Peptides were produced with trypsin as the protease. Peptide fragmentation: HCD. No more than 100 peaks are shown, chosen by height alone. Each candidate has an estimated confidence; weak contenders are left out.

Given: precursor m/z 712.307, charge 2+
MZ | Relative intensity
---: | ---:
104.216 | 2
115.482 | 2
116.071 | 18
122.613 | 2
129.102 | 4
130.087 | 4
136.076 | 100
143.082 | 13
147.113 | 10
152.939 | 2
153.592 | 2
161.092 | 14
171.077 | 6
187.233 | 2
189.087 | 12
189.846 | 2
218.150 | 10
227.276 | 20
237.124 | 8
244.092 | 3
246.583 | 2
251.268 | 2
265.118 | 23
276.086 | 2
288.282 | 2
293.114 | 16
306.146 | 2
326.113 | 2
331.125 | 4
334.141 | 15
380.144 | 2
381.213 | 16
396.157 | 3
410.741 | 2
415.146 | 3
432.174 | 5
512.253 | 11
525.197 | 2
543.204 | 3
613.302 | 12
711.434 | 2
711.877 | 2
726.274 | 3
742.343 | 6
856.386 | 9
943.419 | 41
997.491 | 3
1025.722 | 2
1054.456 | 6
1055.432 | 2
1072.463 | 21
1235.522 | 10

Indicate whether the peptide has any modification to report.
No, none.

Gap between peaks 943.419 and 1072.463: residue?
The difference is 129.044, which corresponds to glutamate (E), residue mass 129.043.

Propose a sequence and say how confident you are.
1. STYESNETMYAK	99%

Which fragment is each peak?
129.10 -> y1-H2O; 130.09 -> y1-NH3; 136.08 -> immonium Y; 147.11 -> y1; 161.09 -> a2; 171.08 -> b2-H2O; 189.09 -> b2; 218.15 -> y2; 237.12 -> internal-TY-CO; 244.09 -> internal-NE; 265.12 -> internal-TY; 293.11 -> internal-YE; 331.13 -> internal-ESN; 334.14 -> b3-H2O; 380.14 -> internal-YES; 381.21 -> y3; 396.16 -> internal-TMY; 432.17 -> internal-SNET; 512.25 -> y4; 613.30 -> y5; 742.34 -> y6; 856.39 -> y7; 943.42 -> y8; 1054.46 -> y9-H2O; 1055.43 -> y9-NH3; 1072.46 -> y9; 1235.52 -> y10

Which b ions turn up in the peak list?
b2.

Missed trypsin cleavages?
Missed sites: 0.